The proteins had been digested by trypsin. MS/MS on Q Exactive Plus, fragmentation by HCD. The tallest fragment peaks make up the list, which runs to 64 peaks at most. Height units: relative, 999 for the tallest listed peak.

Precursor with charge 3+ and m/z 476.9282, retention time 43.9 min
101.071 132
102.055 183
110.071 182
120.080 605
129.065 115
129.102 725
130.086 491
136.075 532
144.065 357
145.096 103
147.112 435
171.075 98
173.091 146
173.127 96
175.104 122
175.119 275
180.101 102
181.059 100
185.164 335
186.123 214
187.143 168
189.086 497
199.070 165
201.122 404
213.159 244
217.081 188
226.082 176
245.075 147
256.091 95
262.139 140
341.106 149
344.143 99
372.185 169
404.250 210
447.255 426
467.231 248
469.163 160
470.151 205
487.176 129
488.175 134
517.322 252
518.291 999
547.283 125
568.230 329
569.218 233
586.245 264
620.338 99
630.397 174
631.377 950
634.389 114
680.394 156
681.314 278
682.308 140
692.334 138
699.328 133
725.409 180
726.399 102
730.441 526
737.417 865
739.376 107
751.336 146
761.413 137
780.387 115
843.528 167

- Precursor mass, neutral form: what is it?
  1427.763 Da. Working: subtract the proton mass 1.00728 from the m/z, then multiply by 3.

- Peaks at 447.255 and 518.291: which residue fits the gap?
  Spacing 71.036 -> alanine (A), residue mass 71.037.

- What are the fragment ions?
  147.112 → y1 +K
262.139 → y2 +D
447.255 → y4 +GK
518.291 → y5 +A
631.377 → y6 +L
730.441 → y7 +V
843.528 → y8 +I
487.176 → b4
586.245 → b5 +V
699.328 → b6 +I
129.102 → y1-H2O
130.086 → y1-NH3
226.082 → b2-NH3
341.106 → b3-NH3
469.163 → b4-H2O
470.151 → b4-NH3
568.230 → b5-H2O
569.218 → b5-NH3
681.314 → b6-H2O
682.308 → b6-NH3
780.387 → b7-H2O
101.071 → a1
129.065 → int AG
185.164 → int VI-CO
186.123 → int GK
213.159 → int VI
217.081 → int DE-CO
245.075 → int DE
344.143 → int DEV
372.185 → int AGKD
102.055 → Imm-E

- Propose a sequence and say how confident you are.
  QNDEVIVLAGKDK
Confidence: 99%
Alternatives: none in contention

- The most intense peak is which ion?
  The peak at m/z 518.291 comes from y5, that is, the last 5 residues (AGKDK), charge 1+.

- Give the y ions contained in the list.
  y1, y2, y4, y5, y6, y7 and y8.

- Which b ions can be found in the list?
  b4, b5 and b6.

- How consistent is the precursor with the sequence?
  The deviation from the calculated m/z of 476.9279 is +0.5 ppm.